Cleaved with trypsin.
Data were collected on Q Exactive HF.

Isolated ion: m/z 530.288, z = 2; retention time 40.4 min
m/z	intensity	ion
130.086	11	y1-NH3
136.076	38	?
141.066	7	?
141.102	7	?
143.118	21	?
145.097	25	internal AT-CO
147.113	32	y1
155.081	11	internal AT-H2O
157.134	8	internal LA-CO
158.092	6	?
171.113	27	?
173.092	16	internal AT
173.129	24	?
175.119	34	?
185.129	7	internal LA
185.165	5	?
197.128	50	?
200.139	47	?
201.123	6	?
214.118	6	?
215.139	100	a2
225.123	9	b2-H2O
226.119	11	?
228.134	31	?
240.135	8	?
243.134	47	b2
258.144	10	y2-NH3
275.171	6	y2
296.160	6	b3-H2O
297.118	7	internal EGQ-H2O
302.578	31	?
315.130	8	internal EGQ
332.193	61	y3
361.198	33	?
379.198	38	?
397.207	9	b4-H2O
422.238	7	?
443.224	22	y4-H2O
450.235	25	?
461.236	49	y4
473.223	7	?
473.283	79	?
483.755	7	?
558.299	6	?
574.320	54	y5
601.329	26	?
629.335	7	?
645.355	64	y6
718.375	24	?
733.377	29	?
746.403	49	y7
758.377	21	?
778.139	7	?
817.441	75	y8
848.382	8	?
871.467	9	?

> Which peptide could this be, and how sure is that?
ELATAIEGQK - firm, 99%

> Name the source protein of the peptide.
valine--tRNA ligase (KK1_020304, A0A151U9X6), residues 686 to 695.

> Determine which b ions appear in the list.
b2.